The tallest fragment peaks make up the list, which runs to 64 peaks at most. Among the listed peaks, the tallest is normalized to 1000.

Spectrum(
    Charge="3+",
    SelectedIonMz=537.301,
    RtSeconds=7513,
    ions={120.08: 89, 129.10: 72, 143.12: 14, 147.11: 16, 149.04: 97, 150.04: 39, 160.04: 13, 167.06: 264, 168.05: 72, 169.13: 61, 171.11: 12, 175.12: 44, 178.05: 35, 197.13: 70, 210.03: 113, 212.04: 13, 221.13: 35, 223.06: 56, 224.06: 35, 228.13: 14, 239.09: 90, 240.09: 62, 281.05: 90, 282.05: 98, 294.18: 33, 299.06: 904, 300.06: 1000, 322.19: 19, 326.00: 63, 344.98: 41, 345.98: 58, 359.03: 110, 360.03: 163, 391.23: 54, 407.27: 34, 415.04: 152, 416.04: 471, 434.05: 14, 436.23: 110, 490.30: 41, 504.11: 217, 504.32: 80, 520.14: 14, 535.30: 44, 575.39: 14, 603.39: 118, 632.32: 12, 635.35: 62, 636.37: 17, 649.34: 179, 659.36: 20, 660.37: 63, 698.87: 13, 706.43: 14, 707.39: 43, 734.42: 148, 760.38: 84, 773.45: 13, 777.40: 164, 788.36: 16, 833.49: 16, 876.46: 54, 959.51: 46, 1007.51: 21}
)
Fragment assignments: y1 +R = 175.12; y2 +F = 322.19; y3 +N = 436.23; y4 +V = 535.30; y5 +N = 649.34; y6 +Q = 777.40; y7 +V = 876.46; y8 +M = 1007.51; y12++ = 707.39; b2 +VP = 197.13; b3 +P = 294.18; b4 +P = 391.23; b5 +V = 490.30; b6 +I = 603.39; b7 +M = 734.42; b8 +V = 833.49; y5-NH3 = 632.32; y6-NH3 = 760.38; y12-NH3++ = 698.87; a2 = 169.13; a6 = 575.39; a7 = 706.43; internal PPVI = 407.27; internal PPPVI = 504.32; internal PPPVIM = 635.35; imm F = 120.08
Best hit: VPPPVIMVQNVNFR
Posterior probability: 0.99
Mods: none | Chemical formula: C74H120N20O18S | Calculated monoisotopic mass: 1608.8810 Da | Explained intensity: 26% | Bond coverage: 12 of 13 | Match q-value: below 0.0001 | Measured neutral mass: 1608.881 Da | Order not fixed by the main ion series: V1-P2

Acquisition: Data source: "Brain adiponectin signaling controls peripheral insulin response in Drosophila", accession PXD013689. The sample was prepared from Drosophila melanogaster. Sample conditions: material: whole larvae lysate; extract: anti-Myc immunoprecipitation. Digestion was done with trypsin. The instrument in this experiment was Q Exactive.